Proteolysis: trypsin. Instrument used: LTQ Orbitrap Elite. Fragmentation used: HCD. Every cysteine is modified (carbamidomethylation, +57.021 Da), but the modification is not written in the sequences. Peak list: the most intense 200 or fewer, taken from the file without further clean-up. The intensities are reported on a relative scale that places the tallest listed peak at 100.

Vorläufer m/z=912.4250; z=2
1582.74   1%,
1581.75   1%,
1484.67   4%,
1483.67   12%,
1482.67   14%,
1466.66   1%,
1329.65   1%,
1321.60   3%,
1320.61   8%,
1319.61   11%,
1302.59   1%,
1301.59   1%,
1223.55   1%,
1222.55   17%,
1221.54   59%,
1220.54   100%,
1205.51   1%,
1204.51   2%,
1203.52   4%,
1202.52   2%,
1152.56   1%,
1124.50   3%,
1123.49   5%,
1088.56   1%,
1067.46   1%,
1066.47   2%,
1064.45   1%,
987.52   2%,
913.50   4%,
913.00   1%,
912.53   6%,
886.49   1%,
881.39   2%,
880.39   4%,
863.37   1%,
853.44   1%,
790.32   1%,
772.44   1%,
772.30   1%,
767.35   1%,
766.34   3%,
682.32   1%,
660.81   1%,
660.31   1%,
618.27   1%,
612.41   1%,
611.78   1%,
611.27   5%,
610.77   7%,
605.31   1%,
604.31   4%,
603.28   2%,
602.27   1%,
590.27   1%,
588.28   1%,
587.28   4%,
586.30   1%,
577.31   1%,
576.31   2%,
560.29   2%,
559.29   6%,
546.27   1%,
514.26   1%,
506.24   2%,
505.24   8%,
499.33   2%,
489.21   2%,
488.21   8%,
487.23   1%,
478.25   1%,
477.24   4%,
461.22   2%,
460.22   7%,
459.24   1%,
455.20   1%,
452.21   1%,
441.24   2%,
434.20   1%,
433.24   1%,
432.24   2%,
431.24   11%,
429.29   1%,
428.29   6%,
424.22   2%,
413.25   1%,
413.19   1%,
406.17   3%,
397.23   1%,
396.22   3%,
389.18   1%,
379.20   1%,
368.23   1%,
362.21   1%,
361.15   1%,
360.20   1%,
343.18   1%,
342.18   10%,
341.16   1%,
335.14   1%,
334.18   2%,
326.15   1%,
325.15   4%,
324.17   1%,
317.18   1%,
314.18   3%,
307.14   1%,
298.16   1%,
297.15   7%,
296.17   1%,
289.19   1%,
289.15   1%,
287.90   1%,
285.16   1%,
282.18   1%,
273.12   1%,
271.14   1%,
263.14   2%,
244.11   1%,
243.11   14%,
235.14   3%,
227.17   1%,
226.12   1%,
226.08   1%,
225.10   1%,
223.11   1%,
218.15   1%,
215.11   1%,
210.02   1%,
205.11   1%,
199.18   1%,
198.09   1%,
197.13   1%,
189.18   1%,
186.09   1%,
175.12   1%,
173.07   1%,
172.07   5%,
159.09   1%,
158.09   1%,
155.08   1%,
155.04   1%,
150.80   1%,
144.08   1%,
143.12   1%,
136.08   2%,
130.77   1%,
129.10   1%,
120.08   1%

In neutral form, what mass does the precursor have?
Neutral mass = 2 × (m/z − 1.00728) = 1822.835 Da.

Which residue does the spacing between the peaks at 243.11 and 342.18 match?
They sit 99.07 apart, and that matches valine (V) (residue mass 99.07).

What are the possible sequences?
GNAVYVPGWNYGDAGQR
Confidence in the match: firm

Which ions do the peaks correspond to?
immonium Y	136.08
a2	144.08
b2-NH3	155.04
internal-PG	155.08
y1-NH3	158.09
immonium W	159.09
b2	172.07
y1	175.12
internal-NA	186.09
internal-VP	197.13
a3	215.11
b3-H2O	225.10
b3-NH3	226.08
internal-VY-CO	235.14
b3	243.11
internal-GW	244.11
internal-VY	263.14
internal-NAV	285.16
a4	314.18
b4-H2O	324.17
b4-NH3	325.15
b4-NH3 13C	326.15
internal-AVY	334.18
internal-NYG	335.14
internal-PGW	341.16
b4	342.18
b4 13C	343.18
y3	360.20
internal-VYV	362.21
y4	431.24
y4 13C	432.24
internal-AVYV	433.24
internal-PGWN	455.20
a5	477.24
a5 13C	478.25
b5-H2O	487.23
b5-NH3	488.21
b5-NH3 13C	489.21
b5	505.24
b5 13C	506.24
y5	546.27
a6	576.31
a6 13C	577.31
b6-H2O	586.30
b6-NH3	587.28
b6-NH3 13C	588.28
y6	603.28
b6	604.31
b6 13C	605.31
y11^2+	610.77
y11^2+ 13C	611.27
y11^2+ 13C2	611.78
internal-PGWNY	618.27
y12^2+	660.31
y12^2+ 13C	660.81
y7	766.34
y7 13C	767.35
y8-NH3	863.37
y8	880.39
y8 13C	881.39
y9	1066.47
y10	1123.49
y10 13C	1124.50
y11-NH3	1203.52
y11-NH3 13C	1204.51
y11-NH3 13C2	1205.51
y11	1220.54
y11 13C	1221.54
y11 13C2	1222.55
y11 13C3	1223.55
y12-H2O	1301.59
y12-H2O 13C	1302.59
y12	1319.61
y12 13C	1320.61
y13	1482.67
y13 13C	1483.67
y13 13C2	1484.67
y14	1581.75
y14 13C	1582.74

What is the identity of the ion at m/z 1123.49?
The annotation at m/z 1123.49 is y10, which stands for the last 10 residues (GWNYGDAGQR), charge 1+.

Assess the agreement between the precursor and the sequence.
The calculated value is m/z 912.4266, and the resulting error is -1.8 ppm.